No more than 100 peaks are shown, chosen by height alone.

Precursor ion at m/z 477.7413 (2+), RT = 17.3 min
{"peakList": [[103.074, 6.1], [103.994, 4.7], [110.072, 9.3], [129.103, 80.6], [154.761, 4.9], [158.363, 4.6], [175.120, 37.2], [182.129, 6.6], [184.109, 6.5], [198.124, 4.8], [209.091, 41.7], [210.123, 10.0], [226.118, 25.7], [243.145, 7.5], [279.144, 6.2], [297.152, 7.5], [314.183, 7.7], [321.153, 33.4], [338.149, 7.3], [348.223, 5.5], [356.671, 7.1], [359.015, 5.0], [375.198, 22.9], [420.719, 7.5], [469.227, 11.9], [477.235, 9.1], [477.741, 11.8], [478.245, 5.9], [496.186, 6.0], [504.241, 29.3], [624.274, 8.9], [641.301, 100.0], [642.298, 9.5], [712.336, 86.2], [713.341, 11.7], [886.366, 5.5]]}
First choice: NKAHEAER, probability 99%
Precursor error: +0.2 ppm
Share of listed intensity explained: 66%
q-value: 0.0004
Source protein: Laminin subunit gamma-1 (LAMC1, P11047)
Observed mass: 953.468 Da
Order taken from the database: A6-E7
Matched peaks:
- 110.072: Imm-H
- 175.120: y1
- 226.118: b2-NH3
- 243.145: b2
- 297.152: b3-NH3
- 314.183: b3
- 321.153: y5^2
- 356.671: y6^2
- 375.198: y3
- 420.719: y7^2
- 469.227: precursor-NH3^2
- 477.741: precursor^2
- 478.245: precursor^2 13C
- 504.241: y4
- 624.274: y5-NH3
- 641.301: y5
- 712.336: y6
- 713.341: y6 13C

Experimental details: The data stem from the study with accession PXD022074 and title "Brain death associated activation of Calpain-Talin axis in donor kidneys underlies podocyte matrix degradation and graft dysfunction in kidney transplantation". Sample: Homo sapiens. The sample: run type: fraction series; material: kidney cortex biopsy, pooled; fraction: gel slice 01. Digest: trypsin. The measurements were made on Q Exactive HF.